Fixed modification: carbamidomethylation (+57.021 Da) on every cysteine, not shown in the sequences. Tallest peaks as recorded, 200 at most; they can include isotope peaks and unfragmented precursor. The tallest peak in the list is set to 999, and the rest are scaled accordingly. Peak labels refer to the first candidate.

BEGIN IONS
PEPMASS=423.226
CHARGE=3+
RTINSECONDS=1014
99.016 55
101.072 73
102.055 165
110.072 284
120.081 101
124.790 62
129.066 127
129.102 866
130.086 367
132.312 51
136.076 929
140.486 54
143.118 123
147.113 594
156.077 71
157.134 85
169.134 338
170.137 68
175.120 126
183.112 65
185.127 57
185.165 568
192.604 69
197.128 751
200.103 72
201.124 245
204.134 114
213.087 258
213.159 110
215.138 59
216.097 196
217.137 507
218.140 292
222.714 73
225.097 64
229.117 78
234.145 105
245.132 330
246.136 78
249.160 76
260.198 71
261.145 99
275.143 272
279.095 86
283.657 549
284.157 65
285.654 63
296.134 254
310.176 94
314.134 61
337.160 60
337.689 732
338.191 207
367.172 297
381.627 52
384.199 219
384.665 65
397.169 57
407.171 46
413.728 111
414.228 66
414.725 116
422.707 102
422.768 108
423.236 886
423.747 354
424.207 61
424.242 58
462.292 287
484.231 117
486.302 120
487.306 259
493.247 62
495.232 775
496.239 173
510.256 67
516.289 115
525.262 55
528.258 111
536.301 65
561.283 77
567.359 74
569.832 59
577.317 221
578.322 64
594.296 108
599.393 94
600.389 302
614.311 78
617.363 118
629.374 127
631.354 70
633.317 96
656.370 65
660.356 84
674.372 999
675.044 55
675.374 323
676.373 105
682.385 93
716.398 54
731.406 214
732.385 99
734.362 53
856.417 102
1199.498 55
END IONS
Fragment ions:
147.11	y1 +K
260.20	y2 +L
462.29	y4 +TT
577.32	y5 +D
674.37	y6 +P
337.69	y6²⁺
296.13	b3 +ASH
367.17	b4 +A
495.23	b5 +Q
594.30	b6 +V
561.28	b11²⁺
129.10	y1-H2O
130.09	y1-NH3
314.13	internal-PDT
337.16	internal-HAQ
101.07	imm(Q)
110.07	imm(H)
338.19	y6²⁺ iso1
496.24	b5 iso1
578.32	y5 iso1
675.37	y6 iso1
676.37	y6 iso2
Best candidate: ASHAQVPDTTLK (0.99)
Modified residues: none
Explained intensity: 35%
Bonds covered: 8 of 11
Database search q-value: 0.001
Protein's organism: Psylliodes chrysocephalus
Neutral mass: 1266.656 Da
Order not fixed by the main ion series: A1-H3

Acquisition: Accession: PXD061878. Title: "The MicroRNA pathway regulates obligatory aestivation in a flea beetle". Source organism: Psylliodes chrysocephalus. Peptides were generated by digestion with trypsin. Fragmentation: HCD; instrument: Q Exactive.